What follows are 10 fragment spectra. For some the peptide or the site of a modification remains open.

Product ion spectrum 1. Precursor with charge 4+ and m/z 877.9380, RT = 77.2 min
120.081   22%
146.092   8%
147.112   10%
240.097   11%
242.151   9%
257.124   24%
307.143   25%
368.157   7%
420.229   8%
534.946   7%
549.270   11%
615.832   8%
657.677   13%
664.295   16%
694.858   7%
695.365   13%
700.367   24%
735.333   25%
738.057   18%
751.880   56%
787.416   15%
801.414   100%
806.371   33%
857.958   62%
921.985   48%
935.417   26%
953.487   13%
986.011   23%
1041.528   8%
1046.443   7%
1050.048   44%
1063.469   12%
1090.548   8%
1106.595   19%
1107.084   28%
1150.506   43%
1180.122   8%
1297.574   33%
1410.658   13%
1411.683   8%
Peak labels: {"y1": 147.112, "y2": 307.143, "y3": 420.229, "y4": 549.270, "y5": 664.295, "y6": 735.333, "y7": 806.371, "y8": 935.417, "y9": 1063.469, "y10": 1150.506, "y11": 1297.574, "y12": 1410.658, "b8": 953.487, "b9": 1090.548, "b12++": 694.858, "b13++": 751.880, "b14++": 801.414, "b15++": 857.958, "b16++": 921.985, "b17++": 986.011, "b17+++": 657.677, "b18++": 1050.048, "b18+++": 700.367, "b19++": 1106.595, "b19+++": 738.057, "b20++": 1180.122, "y9-NH3": 1046.443, "b18-NH3++": 1041.528, "int(LQ)": 242.151, "int(QQ)": 257.124, "immonium F": 120.081}
Candidates:
1. (pyro)-QRLELC(cam)AVHALNNVLQQQLFSQEAADEIC(cam)K (firm, 99%)
Modifications: cyclisation to pyroglutamate on the N-terminus, carbamidomethylation on C6 and carbamidomethylation on C29
Formula: C150H242N44O49S2
Monoisotopic mass: 3507.7239 Da
Precursor error: -0.3 ppm
Stretches of unproven order: Q1-V8, A10-N12

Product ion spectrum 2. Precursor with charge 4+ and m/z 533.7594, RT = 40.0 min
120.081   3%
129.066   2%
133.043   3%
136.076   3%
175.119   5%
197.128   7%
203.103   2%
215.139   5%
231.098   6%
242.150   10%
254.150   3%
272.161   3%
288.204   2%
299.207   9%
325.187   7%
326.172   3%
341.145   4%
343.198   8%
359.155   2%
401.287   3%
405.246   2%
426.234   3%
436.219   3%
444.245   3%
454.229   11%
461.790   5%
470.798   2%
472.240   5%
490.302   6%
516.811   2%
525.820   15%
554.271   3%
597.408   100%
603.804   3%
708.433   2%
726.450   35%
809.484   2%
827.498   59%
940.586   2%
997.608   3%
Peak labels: {"immonium F": 120.081, "immonium C(cam)": 133.043, "immonium Y": 136.076}
Candidates:
1. QMAYQIC(cam)QSINFLHHNK (tentative, 50%)
2. something else (tentative, 50%)

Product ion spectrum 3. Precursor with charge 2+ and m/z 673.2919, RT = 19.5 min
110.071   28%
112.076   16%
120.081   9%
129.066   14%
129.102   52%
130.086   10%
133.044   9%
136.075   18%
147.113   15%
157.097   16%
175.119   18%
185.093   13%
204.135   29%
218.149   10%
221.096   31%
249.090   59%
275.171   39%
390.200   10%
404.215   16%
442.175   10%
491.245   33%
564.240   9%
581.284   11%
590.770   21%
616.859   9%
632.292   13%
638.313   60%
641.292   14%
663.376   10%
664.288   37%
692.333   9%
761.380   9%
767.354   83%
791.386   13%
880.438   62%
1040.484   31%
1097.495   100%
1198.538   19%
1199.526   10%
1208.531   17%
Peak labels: {"y1": 147.113, "y2": 204.135, "y3": 275.171, "y4": 404.215, "y5": 491.245, "y6": 638.313, "y7": 767.354, "y8": 880.438, "y9": 1040.484, "y10": 1097.495, "y11": 1198.538, "b2": 249.090, "y1-H2O": 129.102, "y1-NH3": 130.086, "y11-H2O++": 590.770, "b2-CH4SO": 185.093, "a2": 221.096, "p-CH4SO++": 641.292, "p-H2O++": 664.288, "int(AG)": 129.066, "int(LEF)": 390.200, "immonium F": 120.081, "immonium C(cam)": 133.044}
Candidates:
1. M(ox)TGC(cam)LEFSEAGK (firm, 99%)
Modifications: oxidation on M1 and carbamidomethylation on C4
Formula: C55H88N14O21S2
Monoisotopic mass: 1344.5690 Da
Precursor error: +0.2 ppm
Stretches of unproven order: none

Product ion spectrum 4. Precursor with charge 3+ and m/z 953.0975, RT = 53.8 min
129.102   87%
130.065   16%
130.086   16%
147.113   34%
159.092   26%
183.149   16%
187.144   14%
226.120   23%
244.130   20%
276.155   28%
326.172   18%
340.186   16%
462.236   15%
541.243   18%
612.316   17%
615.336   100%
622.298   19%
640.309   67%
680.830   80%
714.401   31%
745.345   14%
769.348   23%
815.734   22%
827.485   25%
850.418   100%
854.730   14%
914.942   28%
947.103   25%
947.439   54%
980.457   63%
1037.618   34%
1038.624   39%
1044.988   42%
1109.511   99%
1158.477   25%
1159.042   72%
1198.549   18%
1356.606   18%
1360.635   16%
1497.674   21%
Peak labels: {"y1": 147.113, "y2": 276.155, "y3": 462.236, "y12": 1360.635, "y12++": 680.830, "y13++": 745.345, "y15++": 850.418, "y16++": 914.942, "y17++": 980.457, "y18++": 1044.988, "y19++": 1109.511, "y20++": 1159.042, "b4": 541.243, "b5": 640.309, "b6": 769.348, "b9": 1158.477, "b12": 1497.674, "b21++": 1198.549, "y1-H2O": 129.102, "y1-NH3": 130.086, "b5-H2O": 622.298, "a5": 612.316, "p-H2O+++": 947.103, "p-NH3+++": 947.439, "int(DK)": 244.130, "int(EPL)": 340.186, "immonium W": 159.092}
Candidates:
1. (pyro)-QWDKVEEMEPLEPGRDEAATTWEK (good, 90%)
Modifications: cyclisation to pyroglutamate on the N-terminus
Formula: C125H185N31O44S
Monoisotopic mass: 2856.2912 Da
Precursor error: -7.2 ppm
Stretches of unproven order: Q1-K4, P10-L11, P13-T21

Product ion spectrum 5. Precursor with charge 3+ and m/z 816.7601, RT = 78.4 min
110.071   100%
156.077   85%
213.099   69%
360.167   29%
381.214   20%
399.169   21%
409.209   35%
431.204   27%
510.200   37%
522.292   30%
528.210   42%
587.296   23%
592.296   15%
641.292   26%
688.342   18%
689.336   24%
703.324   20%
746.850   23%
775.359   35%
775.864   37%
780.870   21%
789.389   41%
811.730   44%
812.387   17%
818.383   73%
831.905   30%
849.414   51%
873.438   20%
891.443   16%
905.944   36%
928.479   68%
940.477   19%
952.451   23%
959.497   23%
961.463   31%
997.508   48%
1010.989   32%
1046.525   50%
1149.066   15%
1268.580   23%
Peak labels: {"y10": 997.508, "y18++": 928.479, "b4": 409.209, "b5": 522.292, "a4": 381.214}
Candidates:
1. (pyro)-QPSLLAPPGPPNWLGPPTQSGTPR (tentative, 60%)
2. something else (tentative, 40%)

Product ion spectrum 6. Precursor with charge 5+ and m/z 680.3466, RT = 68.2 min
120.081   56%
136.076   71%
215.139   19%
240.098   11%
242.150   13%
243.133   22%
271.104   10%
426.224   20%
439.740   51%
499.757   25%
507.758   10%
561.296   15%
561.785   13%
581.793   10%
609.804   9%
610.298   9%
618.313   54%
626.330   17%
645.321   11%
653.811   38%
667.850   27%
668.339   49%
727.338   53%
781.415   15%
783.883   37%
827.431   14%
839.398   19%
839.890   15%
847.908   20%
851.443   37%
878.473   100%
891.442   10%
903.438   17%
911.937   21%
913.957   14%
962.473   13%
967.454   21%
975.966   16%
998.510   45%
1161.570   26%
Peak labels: {"y7": 891.442, "y8": 962.473, "y10++": 610.298, "y11++": 653.811, "y12++": 727.338, "y13++": 783.883, "y14++": 847.908, "y15++": 911.937, "y16++": 975.966, "b2": 243.133, "b10++": 561.296, "b11++": 618.313, "b12++": 667.850, "y14-NH3++": 839.398, "y15-NH3++": 903.438, "y16-NH3++": 967.454, "b6-H2O": 668.339, "b11-NH3++": 609.804, "a2": 215.139, "int(LQ)": 242.150, "immonium F": 120.081}
Candidates:
1. LELC(cam)AVHALNNVLQQQLFSQEAADEIC(cam)KR (good, 90%)
Modifications: carbamidomethylation on C4 and carbamidomethylation on C27
Formula: C145H237N43O47S2
Monoisotopic mass: 3396.6918 Da
Precursor error: +1.4 ppm
Stretches of unproven order: L1-E2, L3-N10, Q20-E21, A23-R29

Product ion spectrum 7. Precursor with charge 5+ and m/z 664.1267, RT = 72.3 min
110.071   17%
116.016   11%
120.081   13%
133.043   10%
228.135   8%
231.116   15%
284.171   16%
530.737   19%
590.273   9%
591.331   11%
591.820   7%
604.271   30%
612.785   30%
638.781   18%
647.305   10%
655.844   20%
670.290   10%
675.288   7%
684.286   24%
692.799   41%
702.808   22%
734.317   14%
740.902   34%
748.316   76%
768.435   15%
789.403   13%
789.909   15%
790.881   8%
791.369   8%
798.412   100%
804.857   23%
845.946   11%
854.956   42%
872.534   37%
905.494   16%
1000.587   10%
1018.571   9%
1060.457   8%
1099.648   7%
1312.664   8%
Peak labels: {"y2": 284.171, "y7": 768.435, "y8": 905.494, "y9": 1018.571, "y11++": 655.844, "y13++": 740.902, "y14++": 798.412, "y15++": 854.956, "b9": 1060.457, "b9++": 530.737, "b10++": 604.271, "b11++": 684.286, "b12++": 748.316, "b13++": 804.857, "y14-H2O++": 789.403, "y15-H2O++": 845.946, "immonium H": 110.071, "immonium F": 120.081, "immonium C(cam)": 133.043, "y14-H2O++ M+1": 789.909}
Candidates:
1. FPVC(cam)QAHGYFC(cam)QLIDGLEYLHSQGIVHK (good, 90%)
Modifications: carbamidomethylation on C4 and carbamidomethylation on C11
Formula: C151H222N40O41S2
Monoisotopic mass: 3315.5958 Da
Precursor error: +0.4 ppm
Stretches of unproven order: F1-Y9, G16-L17, E18-Y19, S22-V26, H27-K28

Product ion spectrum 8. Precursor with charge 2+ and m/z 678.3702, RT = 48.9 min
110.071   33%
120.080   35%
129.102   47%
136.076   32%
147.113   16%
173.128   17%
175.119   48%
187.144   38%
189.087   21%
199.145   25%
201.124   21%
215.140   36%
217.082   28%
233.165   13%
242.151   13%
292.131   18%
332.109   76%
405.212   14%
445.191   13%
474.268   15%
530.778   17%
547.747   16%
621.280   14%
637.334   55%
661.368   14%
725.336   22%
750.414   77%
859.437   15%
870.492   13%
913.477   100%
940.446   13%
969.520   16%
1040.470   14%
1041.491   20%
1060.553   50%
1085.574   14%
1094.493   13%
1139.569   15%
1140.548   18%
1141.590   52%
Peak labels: none
Candidates: not identified

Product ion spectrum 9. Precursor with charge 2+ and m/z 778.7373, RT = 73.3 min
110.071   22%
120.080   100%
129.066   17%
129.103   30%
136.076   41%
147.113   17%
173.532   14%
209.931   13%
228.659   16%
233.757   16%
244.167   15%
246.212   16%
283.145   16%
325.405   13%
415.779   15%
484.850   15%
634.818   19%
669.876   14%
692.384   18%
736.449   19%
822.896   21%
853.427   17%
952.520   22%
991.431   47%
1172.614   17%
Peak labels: none
Candidates: unknown

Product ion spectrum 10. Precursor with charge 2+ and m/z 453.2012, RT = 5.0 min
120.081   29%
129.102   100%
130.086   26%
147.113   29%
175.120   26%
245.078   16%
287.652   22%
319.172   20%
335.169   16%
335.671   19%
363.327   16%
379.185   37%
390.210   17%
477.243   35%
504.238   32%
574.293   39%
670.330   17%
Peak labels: {"y1": 175.120, "y3": 319.172, "y4": 390.210, "y5": 477.243, "y6": 574.293, "y6++": 287.652, "b2": 245.078}
Candidates:
1. EDSPSASGR (firm, 98%)
Modifications: none
Formula: C34H56N12O17
Monoisotopic mass: 904.3886 Da
Precursor error: -0.9 ppm
Stretches of unproven order: E1-D2, S7-G8

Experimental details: Sample: Homo sapiens. Sample conditions: material: cell lysate affinity pull-down. Digestion was done with trypsin. Fragmentation: HCD; instrument: Q Exactive Plus.